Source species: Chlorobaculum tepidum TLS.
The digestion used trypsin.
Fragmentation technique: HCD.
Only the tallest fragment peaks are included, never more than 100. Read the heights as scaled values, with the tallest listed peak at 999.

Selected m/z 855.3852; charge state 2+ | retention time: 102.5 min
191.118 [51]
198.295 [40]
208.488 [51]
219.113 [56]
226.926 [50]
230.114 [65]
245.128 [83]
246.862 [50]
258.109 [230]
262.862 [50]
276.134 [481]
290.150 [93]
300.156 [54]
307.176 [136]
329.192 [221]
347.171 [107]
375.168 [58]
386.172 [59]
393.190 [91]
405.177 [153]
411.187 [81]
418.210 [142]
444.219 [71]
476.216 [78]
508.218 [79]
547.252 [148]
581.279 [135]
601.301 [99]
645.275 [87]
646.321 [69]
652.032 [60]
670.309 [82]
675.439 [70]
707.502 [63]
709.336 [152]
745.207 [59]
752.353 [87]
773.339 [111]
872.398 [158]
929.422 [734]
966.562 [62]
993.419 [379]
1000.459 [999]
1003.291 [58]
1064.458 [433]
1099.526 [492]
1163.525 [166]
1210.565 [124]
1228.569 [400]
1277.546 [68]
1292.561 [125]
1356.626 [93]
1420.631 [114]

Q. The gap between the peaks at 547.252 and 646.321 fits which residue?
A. The spacing of 99.069 matches valine (V), whose residue mass is 99.068.

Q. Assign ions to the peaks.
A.
- 290.150: b3
- 300.156: int EVA
- 329.192: y3-CH4SO
- 347.171: int AFQ
- 393.190: y3
- 405.177: int FQE
- 418.210: b4
- 444.219: y4-CH4SO
- 476.216: int AFQE
- 508.218: y4
- 547.252: b5
- 581.279: y5-CH4SO
- 645.275: y5
- 646.321: b6
- 709.336: y6-CH4SO
- 773.339: y6
- 872.398: y7-CH4SO
- 929.422: y8-CH4SO
- 993.419: y8
- 1000.459: y9-CH4SO
- 1064.458: y9
- 1099.526: y10-CH4SO
- 1163.525: y10
- 1228.569: y11-CH4SO
- 1292.561: y11
- 1356.626: y12-CH4SO
- 1420.631: y12

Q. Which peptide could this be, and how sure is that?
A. AAFQEVAGYQHDM(+15.99)AR, probability 0.99

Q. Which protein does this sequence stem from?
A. LipD protein, putative (CT2049, Q8KAV2), residues 284 to 298.